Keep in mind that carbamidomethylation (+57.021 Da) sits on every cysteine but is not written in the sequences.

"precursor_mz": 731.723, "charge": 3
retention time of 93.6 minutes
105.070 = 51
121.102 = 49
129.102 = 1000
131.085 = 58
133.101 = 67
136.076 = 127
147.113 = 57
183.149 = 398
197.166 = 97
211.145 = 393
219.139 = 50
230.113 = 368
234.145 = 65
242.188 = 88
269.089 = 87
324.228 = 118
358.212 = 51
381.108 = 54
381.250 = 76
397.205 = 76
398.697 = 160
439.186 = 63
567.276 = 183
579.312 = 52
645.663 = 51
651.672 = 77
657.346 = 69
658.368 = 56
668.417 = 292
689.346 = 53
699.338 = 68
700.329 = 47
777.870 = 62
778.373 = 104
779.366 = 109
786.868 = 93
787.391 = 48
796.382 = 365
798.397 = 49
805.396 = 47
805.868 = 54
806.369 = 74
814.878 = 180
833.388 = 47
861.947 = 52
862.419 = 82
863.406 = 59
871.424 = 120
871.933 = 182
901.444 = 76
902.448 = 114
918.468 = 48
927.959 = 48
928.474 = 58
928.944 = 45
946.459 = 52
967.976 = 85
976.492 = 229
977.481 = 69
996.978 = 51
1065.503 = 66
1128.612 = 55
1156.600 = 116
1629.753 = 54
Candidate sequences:
* KIPLLGPTLED(-18.01)HTPPEDKPN | very low
* KIPLLGPTLEDHT(-18.01)PPEDKPN | very low
* KIPLLGPT(-18.01)LEDHTPPEDKPN | very low
* KIPLLGPTLE(-18.01)DHTPPEDKPN | very low
Localization is not certain.
Neutral mass: 2192.147 Da
Peak assignments, assuming the first: 230.113 (y(2)), 358.212 (y(3)), 699.338 (y(6)), 796.382 (y(7)), 398.697 (y(7)(2+)), 814.878 (y(15)(2+)), 871.424 (y(16)(2+)), 927.959 (y(17)(2+)), 976.492 (y(18)(2+)), 242.188 (b(2)), 918.468 (b(17)(2+)), 778.373 (y(7)-18), 779.366 (y(7)-17), 777.870 (y(14)-17(2+)), 805.868 (y(15)-18(2+)), 806.369 (y(15)-17(2+)), 862.419 (y(16)-18(2+)), 967.976 (y(18)-17(2+)), 324.228 (internal-IPL), 381.250 (internal-PLLG), 567.276 (internal-PPEDK), 871.933 (y(16)(2+) iso1)

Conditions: The analysed material came from Saccharomyces cerevisiae. Recorded for this sample: material: mitochondria. Proteins were cut into peptides with trypsin. Data were collected on Orbitrap Exploris 480.